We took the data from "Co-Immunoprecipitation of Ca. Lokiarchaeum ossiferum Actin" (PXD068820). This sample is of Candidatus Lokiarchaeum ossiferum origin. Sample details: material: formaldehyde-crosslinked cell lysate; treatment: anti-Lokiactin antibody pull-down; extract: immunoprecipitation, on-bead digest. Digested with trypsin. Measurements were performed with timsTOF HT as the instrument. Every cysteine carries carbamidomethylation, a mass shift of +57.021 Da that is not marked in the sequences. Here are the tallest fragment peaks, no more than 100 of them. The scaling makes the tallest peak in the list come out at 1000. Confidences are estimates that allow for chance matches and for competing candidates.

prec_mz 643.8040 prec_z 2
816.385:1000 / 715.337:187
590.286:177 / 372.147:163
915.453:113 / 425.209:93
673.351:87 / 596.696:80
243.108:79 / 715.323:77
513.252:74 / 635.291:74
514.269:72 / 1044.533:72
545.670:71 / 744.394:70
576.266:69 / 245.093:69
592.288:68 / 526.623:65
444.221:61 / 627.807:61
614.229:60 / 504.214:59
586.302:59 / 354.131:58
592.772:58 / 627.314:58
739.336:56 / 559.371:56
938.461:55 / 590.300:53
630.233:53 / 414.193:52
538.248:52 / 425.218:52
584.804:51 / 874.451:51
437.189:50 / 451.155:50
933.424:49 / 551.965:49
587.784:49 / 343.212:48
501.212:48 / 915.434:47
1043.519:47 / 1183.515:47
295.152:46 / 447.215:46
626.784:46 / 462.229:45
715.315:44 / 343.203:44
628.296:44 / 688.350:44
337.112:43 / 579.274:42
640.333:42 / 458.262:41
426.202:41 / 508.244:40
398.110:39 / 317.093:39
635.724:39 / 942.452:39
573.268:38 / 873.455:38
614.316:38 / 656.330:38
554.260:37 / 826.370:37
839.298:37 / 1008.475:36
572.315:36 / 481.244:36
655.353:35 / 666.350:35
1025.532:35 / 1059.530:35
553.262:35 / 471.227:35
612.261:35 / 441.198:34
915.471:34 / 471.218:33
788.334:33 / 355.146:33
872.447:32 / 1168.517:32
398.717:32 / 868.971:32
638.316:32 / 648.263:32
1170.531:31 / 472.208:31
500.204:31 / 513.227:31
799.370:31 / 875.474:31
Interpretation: ENQVTEENAPR
Estimated confidence: 99%
Modified residues: none; Molecular formula: C51H83N17O22; Share of listed intensity explained: 31%; Backbone bonds with an ion: 7 of 10; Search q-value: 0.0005; Source protein: Glutamate dehydrogenase (NEF87_004432, A0ABY6HZ48); Position in protein: 298-308; Species: Candidatus Lokiarchaeum; Order taken from the database: E7-N8, A9-R11
Fragment matches:
- 343.212: y3
- 372.147: b3
- 471.218: b4
- 513.252: y9-H2O²⁺
- 554.260: b5-H2O
- 579.274: y10²⁺
- 586.302: y5
- 635.291: precursor-NH3²⁺
- 715.337: y6
- 799.370: y7-NH3
- 816.385: y7
- 915.453: y8
- 1043.519: y9